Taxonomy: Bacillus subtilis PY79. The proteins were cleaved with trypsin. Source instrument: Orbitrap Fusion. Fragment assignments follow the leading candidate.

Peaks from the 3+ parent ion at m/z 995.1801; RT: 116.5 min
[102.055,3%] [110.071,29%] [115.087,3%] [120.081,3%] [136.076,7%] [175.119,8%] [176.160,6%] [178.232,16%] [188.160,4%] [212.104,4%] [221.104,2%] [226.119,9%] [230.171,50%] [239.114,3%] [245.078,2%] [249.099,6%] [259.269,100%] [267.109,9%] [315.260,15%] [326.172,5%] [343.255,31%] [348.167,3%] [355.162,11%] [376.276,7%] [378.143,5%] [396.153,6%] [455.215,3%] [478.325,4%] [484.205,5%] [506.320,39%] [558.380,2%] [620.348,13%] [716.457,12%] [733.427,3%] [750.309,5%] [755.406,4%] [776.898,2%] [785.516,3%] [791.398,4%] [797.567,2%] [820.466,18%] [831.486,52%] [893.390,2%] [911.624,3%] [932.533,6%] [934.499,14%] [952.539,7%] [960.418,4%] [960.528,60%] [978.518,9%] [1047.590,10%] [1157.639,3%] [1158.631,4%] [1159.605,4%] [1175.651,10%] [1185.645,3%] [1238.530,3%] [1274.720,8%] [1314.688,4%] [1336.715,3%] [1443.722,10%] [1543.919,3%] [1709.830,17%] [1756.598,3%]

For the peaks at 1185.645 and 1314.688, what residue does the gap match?
The interval measures 129.043 and matches glutamate (E), residue mass 129.043.

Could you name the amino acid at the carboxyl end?
D, that is, aspartate.

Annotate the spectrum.
y3 = 620.348, y4 = 733.427, y5 = 820.466, y6 = 934.499, y7 = 1047.590, y8 = 1175.651, y9 = 1274.720, b1 = 343.255, b2 = 506.320, b4 = 716.457, b5 = 831.486, b6 = 960.528, b8 = 1185.645, b9 = 1314.688, b10 = 1443.722, b12 = 1709.830, y2-H2O = 245.078, y8-H2O = 1157.639, y8-NH3 = 1158.631, a1 = 315.260, a2 = 478.325, a6 = 932.533, int(PQ) = 226.119, int(EH-CO) = 239.114, int(EH-H2O) = 249.099, int(EH) = 267.109, int(PLD) = 326.172, int(EPQ) = 355.162, int(EEH-H2O) = 378.143, int(EEH) = 396.153, int(PLDE) = 455.215, int(EPQE) = 484.205, int(SLK(+229.16)) = 558.380, int(PQEEHE) = 750.309, imm(E) = 102.055, imm(H) = 110.071, imm(Y) = 136.076, intact tag = 230.171

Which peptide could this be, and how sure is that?
(+229.16)-IYPLDEPQEEHEVQLNSLK(+229.16)ED, probability 0.99

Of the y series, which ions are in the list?
y3, y4, y5, y6, y7, y8 and y9.